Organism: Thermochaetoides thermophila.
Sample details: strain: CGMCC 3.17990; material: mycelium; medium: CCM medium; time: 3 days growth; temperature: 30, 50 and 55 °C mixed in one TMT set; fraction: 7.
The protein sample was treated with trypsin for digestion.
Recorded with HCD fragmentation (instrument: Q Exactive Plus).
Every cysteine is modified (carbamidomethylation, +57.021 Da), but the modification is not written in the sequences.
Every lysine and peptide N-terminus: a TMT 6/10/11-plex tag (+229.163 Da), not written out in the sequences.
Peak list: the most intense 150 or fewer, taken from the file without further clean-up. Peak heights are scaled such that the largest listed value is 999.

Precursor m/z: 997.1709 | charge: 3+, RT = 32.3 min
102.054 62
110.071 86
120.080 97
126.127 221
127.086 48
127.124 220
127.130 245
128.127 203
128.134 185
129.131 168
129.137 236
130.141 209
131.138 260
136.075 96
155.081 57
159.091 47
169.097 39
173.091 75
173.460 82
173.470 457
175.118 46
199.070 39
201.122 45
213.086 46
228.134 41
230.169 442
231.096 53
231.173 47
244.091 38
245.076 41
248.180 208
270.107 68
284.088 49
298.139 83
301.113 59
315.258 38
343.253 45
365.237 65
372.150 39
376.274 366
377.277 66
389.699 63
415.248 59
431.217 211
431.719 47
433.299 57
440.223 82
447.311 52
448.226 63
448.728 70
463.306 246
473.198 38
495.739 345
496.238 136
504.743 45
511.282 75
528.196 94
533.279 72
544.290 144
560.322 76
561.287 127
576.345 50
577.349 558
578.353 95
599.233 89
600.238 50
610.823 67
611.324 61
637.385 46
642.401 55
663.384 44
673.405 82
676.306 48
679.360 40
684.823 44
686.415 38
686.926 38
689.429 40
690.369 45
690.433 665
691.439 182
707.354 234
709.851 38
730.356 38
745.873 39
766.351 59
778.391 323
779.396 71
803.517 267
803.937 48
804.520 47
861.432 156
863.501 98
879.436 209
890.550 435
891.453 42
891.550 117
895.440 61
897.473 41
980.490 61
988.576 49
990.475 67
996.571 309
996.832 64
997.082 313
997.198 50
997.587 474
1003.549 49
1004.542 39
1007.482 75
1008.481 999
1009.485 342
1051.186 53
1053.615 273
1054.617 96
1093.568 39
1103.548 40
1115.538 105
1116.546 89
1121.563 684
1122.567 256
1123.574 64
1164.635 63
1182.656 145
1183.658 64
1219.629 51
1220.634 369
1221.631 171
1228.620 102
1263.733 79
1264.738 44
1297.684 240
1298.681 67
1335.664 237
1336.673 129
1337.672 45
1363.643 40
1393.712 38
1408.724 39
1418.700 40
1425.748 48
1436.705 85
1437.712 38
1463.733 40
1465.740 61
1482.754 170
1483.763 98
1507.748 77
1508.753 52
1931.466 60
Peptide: GQEYATEIVDTAGQDEYSILNSK
Confidence: high
Mods: only the fixed ones
Chemical formula: C124[13C]8H207N29[15N]2O47
Precursor mass error: -2.0 ppm
Backbone bonds with an ion: 21 of 22
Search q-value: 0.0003
From protein: Putative GTP-binding protein (CTHT_0028020, G0S7G1)
Location: 97-119
Organism: Chaetomium thermophilum
Ions assigned: y1 +K at 376.274, y2 +S at 463.306, y3 +N at 577.349, y4 +L at 690.433, y5 +I at 803.517, y6 +S at 890.550, y7 +Y at 1053.615, y8 +E at 1182.656, y9 +D at 1297.684, y10 +Q at 1425.748, y11 +G at 1482.754, b2 +GQ at 415.248, b3 +E at 544.290, b4 +Y at 707.354, b5 +A at 778.391, b6 +T at 879.436, b7 +E at 1008.481, b8 +I at 1121.563, b9 +V at 1220.634, b10 +D at 1335.664, b11 +T at 1436.705, b12 +A at 1507.748, y3-17 at 560.322, y4-17 at 673.405, y8-18 at 1164.635, y10-17 at 1408.724, y11-17 at 1465.740, b6-18 at 861.432, b7-18 at 990.475, b8-18 at 1103.548, b11-18 at 1418.700, a4 at 679.360, a7 at 980.490, a8 at 1093.568, internal AT-18 at 155.081, internal AT at 173.091, internal SI at 201.122, internal TE-18 at 213.086, internal LN at 228.134, internal TE at 231.096, internal QD at 244.091, internal DE at 245.076, internal GQD at 301.113, internal AGQD at 372.150, E immonium at 102.054, Y immonium at 136.075, whole tag at 230.169, reporter at 126.127, reporter at 127.124, reporter at 127.130, reporter at 128.127, reporter at 128.134, reporter at 129.131, reporter at 129.137, reporter at 130.141, reporter at 131.138, whole tag+i at 231.173, y1+i at 377.277, y3+i at 578.353, y4+i at 691.439, b5+i at 779.396, y5+i at 804.520, y6+i at 891.550, b7+i at 1009.485, y7+i at 1054.617, b8+i at 1122.567, b8+2i at 1123.574, y8+i at 1183.658, b9+i at 1221.631, y9+i at 1298.681, b10+i at 1336.673, b10+2i at 1337.672, b11+i at 1437.712, y11+i at 1483.763, b12+i at 1508.753